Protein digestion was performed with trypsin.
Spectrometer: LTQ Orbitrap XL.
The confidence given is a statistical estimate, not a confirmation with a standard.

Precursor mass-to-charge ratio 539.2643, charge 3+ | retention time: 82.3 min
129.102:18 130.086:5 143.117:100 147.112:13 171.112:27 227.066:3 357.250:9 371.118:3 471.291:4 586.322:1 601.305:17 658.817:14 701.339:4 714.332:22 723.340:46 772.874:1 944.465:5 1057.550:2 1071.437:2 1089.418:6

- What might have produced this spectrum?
  AVEDGSLDKDDNPLK, probability 99%

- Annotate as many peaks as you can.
  y1-H2O 129.102
y1-NH3 130.086
a2 143.117
y1 147.112
b2 171.112
y3 357.250
y4 471.291
y5 586.322
y11(2+) 601.305
y12(2+) 658.817
y6 701.339
y13-H2O(2+) 714.332
y13(2+) 723.340
y14(2+) 772.874
y8 944.465
y9 1057.550

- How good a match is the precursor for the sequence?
  The theoretical value, m/z 539.2652, yields a relative error of -1.6 ppm.

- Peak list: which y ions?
  y1, y3, y4, y5, y6, y8, y9, y11, y12, y13 and y14.

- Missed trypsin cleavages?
  Total missed: 1 (after K9).

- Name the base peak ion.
  You are looking at a2 at m/z 143.117, which corresponds to the first 2 residues (AV), charge 1+, minus CO.